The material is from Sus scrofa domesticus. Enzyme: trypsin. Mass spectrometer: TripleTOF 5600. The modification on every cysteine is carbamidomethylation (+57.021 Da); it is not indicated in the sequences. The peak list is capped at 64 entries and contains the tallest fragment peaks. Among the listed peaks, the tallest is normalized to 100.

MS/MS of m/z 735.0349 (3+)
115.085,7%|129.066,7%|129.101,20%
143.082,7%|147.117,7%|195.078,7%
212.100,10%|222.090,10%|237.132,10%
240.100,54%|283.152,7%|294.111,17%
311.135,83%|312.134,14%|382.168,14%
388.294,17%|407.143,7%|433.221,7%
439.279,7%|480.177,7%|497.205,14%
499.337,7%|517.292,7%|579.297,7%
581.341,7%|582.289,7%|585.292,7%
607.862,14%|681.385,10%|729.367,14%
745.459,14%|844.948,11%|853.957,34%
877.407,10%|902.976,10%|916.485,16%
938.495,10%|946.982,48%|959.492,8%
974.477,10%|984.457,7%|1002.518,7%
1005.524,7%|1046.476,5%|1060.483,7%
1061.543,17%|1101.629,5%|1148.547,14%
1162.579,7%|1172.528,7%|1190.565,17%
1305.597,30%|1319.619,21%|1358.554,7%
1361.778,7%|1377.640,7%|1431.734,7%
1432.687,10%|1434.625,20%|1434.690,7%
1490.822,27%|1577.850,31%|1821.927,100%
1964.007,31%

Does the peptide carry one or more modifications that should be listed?
Modified: yes (cyclisation to pyroglutamate on the N-terminus).

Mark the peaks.
y3 = 388.29, y6 = 745.46, y9 = 1101.63, y10²⁺ = 607.86, y11 = 1361.78, y11²⁺ = 681.39, y12 = 1490.82, y13 = 1577.85, y14²⁺ = 853.96, y15 = 1821.93, y16²⁺ = 946.98, y17 = 1964.01, b2 = 240.10, b3 = 311.14, b4 = 382.17, b5 = 497.21, y1-H2O = 129.10, y14-H2O²⁺ = 844.95, b2-H2O = 222.09, b3-NH3 = 294.11, b5-NH3 = 480.18, a2 = 212.10, prec-NH3³⁺ = 729.37, int(AA-CO) = 115.09, int(AA) = 143.08

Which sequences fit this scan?
[Gln->pyro-Glu]-QQAADESEFLRAELDELKK, confident

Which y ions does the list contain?
y3, y6, y9, y10, y11, y12, y13, y14, y15, y16 and y17.

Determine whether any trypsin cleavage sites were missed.
2 missed, following R11 and K18.